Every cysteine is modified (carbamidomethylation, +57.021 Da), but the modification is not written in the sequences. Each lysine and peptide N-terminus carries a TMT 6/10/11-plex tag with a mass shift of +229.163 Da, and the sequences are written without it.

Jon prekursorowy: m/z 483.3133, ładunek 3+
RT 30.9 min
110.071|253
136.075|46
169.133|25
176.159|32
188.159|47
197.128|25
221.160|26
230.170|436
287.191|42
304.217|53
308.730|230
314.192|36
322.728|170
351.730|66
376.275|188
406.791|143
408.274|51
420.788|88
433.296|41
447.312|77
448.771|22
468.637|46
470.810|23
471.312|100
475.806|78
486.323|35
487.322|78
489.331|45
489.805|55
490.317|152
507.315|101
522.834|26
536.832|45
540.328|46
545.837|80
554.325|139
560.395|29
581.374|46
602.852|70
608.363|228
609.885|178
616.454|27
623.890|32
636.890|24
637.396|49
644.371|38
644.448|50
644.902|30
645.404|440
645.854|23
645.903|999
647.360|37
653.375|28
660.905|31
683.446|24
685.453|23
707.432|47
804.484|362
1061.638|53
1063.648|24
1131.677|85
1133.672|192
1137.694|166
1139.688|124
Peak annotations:
y1 +K: 376.275
y2 +M: 507.315
y3 +T: 608.363
y4 +V: 707.432
y5 +P: 804.484
y6++ +K: 581.374
b1 +G: 287.191
b2 +K: 644.448
b2++: 322.728
b4++ +PV: 420.788
b5++ +T: 471.312
b6++ +M: 536.832
a2: 616.454
cleaved tag: 230.170
Peptide matches:
1. GKPVTMK: firm
PTMs: only the fixed ones | Chemical formula: C57[13C]12H121N12[15N]3O15S | Monoisotopic mass: 1446.9201 Da | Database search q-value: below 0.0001 | Observed mass: 1446.918 Da | Order not shown by the fragments: none

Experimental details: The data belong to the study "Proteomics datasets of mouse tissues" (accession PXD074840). Organism: Mus musculus. Conditions of this sample: strain: C57BL/6N; sex: male and female mixed in TMT set. Proteolysis: trypsin. The instrument in this experiment was Orbitrap Exploris 240; ions were fragmented by HCD.